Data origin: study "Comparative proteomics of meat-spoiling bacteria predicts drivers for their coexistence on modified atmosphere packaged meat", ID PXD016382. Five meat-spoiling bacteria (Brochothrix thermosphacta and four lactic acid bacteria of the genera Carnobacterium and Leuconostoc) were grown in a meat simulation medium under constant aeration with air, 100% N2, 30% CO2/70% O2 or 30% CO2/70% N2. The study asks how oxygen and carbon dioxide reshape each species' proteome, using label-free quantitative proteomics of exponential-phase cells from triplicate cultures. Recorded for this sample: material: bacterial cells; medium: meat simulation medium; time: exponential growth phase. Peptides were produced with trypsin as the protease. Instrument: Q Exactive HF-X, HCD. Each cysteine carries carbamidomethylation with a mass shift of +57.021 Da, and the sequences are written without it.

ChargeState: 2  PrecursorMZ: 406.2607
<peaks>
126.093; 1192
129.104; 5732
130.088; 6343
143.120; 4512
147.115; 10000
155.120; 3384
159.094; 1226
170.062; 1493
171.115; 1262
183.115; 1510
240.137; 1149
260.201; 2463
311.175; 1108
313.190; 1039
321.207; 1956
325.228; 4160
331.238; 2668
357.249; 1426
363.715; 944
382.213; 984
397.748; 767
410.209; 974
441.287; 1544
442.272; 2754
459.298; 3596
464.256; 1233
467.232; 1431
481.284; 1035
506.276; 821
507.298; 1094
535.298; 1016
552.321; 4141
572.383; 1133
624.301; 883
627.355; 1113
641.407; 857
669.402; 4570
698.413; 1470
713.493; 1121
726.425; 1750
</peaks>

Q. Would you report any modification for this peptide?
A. Yes. On the peptide: dehydration on S3.

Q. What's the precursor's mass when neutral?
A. 810.507 Da, found by subtracting 1.00728 from the m/z and multiplying the difference by 2.

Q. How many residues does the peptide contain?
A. Peptide length = 8 residues.

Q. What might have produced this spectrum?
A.
- GLS[-18.0106]LQAIK: very likely, 90%

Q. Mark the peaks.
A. {"y1-H2O": 129.10, "y1-NH3": 130.09, "a2": 143.12, "y1": 147.12, "int(LS[-18.0106]-CO)": 155.12, "b2": 171.12, "int(LS[-18.0106])": 183.12, "b3": 240.14, "y2": 260.20, "int(S[-18.0106]LQ)": 311.18, "int(LQA)": 313.19, "y6++": 321.21, "y3": 331.24, "int(S[-18.0106]LQA)": 382.21, "precursor-NH3++": 397.75, "y4-H2O": 441.29, "y4-NH3": 442.27, "y4": 459.30, "b5-NH3": 464.26, "b5": 481.28, "b6-NH3": 535.30, "b6": 552.32, "y5": 572.38, "y6": 641.41}

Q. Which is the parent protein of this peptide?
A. Aldehyde-alcohol dehydrogenase (CKN69_12380, A0A2R8A1J6, Carnobacterium divergens), residues 680 to 687 (shared; other genes: 2).